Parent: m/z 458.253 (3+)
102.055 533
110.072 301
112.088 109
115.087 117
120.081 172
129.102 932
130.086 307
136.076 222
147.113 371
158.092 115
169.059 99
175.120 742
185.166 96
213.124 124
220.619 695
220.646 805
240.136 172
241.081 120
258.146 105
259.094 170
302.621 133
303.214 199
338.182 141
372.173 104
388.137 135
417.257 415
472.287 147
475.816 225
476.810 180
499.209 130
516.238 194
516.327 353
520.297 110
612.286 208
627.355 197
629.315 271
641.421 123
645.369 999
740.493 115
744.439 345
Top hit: KEEELVEVNKR (prob. 99%)
PTMs: none; Elemental formula: C58H101N17O21; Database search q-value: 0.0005
Marked peaks: 175.120 y1, 303.214 y2, 417.257 y3, 516.327 y4, 645.369 y5, 744.439 y6, 258.146 b2, 629.315 b5, 158.092 y1-17, 627.355 y5-18, 240.136 b2-18, 499.209 b4-17, 612.286 b5-17, 241.081 int(EE-18), 259.094 int(EE), 388.137 int(EEE), 102.055 imm. E, 112.088 imm. R-17

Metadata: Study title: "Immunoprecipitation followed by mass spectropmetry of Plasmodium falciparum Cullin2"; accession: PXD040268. Organism: Plasmodium falciparum 3D7. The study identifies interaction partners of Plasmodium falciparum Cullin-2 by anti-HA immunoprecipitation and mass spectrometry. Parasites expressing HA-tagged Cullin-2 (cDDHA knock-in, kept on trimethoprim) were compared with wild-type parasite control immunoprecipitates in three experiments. Experimental condition: material: asexual blood-stage parasites (saponin-isolated); genotype: PfCullin-2-cDDHA knock-in (HA-tagged); treatment: bait PfCullin-2-HA; extract: anti-HA immunoprecipitate. The enzyme used for digestion was trypsin. Spectra were recorded on Q Exactive HF using HCD fragmentation.